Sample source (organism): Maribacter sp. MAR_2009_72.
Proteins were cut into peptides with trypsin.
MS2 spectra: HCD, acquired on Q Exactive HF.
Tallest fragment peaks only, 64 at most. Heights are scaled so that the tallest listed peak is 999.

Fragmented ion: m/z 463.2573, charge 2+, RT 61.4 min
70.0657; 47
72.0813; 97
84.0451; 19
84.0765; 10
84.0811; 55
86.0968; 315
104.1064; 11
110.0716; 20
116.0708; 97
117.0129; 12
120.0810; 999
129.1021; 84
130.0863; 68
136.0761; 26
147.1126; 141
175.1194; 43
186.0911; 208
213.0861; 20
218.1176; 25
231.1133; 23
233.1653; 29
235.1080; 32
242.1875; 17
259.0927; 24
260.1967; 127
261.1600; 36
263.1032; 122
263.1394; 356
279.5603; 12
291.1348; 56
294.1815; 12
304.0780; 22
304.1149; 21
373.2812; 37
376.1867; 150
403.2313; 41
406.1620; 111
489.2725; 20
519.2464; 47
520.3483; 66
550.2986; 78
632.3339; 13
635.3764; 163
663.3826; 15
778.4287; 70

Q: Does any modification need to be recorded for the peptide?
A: Yes, as follows: methylation on E2.

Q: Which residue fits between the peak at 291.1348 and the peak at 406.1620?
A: gap=115.0272; residue=aspartate (D); residue mass=115.0269

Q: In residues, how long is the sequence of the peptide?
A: 7 residues.

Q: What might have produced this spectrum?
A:
1) FE(+14.02)DFLIK [90%]

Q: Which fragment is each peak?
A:
imm K-NH3 84.0811
imm L/I 86.0968
imm F 120.0810
y1-H2O 129.1021
y1-NH3 130.0863
y1 147.1126
int(FL-CO) 233.1653
int(DF-CO) 235.1080
y2-H2O 242.1875
int(E(+14.02)D) 259.0927
y2 260.1967
int(FL) 261.1600
int(DF) 263.1032
a2 263.1394
b2 291.1348
y3 373.2812
int(DFL) 376.1867
b3 406.1620
int(DFLI) 489.2725
int(E(+14.02)DFL) 519.2464
y4 520.3483
y5 635.3764
y6 778.4287

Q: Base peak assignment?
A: m/z 120.0810 is due to imm F, that is, the immonium ion of phenylalanine.

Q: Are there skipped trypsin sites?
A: No site was missed.